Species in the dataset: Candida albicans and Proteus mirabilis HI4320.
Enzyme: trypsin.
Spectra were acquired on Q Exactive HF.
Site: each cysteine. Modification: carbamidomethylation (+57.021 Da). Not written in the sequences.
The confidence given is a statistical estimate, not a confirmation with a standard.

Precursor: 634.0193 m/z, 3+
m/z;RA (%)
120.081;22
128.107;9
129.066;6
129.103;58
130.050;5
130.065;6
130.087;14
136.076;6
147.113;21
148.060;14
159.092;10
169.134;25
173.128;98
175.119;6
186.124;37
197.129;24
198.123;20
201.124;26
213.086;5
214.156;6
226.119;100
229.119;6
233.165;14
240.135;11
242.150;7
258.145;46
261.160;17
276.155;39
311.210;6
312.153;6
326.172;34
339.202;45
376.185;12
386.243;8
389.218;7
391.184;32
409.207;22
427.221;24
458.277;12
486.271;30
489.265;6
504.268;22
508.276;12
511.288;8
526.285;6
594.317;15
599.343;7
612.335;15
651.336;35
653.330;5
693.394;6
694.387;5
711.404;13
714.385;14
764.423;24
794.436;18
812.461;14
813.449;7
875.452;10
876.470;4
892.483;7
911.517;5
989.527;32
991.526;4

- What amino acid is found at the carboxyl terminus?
  K, lysine.

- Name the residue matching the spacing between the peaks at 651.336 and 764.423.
  The distance between the peaks is 113.087, which fits the residue mass of leucine or isoleucine (L/I), 113.084.

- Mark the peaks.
  - y1 +K, 147.113
- y2 +E, 276.155
- y3 +D, 391.184
- y4 +I, 504.268
- y5 +F, 651.336
- y5^2, 326.172
- y6 +I, 764.423
- y7 +Q, 892.483
- y8 +P, 989.527
- b2 +TV, 201.124
- b3 +G, 258.145
- b4 +K, 386.243
- b5^2 +P, 242.150
- b7 +VE, 711.404
- b8 +T, 812.461
- b9 +V, 911.517
- y1-H2O, 129.103
- y1-NH3, 130.087
- y7-NH3, 875.452
- y8-H2O^2, 486.271
- y14-NH3^2, 813.449
- b3-H2O, 240.135
- b7-H2O, 693.394
- b7-NH3, 694.387
- b8-H2O, 794.436
- a2, 173.128
- int(PV-CO), 169.134
- int(GK), 186.124
- int(PV), 197.129
- int(PQ-CO), 198.123
- int(PQ), 226.119
- int(VE), 229.119
- int(IF-CO), 233.165
- int(IF), 261.160
- int(PQI), 339.202
- int(FID), 376.185
- int(QIF), 389.218
- int(PVET), 427.221
- int(PVETV), 526.285
- int(PQIFID), 714.385
- immonium F, 120.081

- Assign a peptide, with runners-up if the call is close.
  TVGKPVETVPQIFIDEK
How sure: 0.98

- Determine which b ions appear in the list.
  b2, b3, b4, b5, b7, b8 and b9.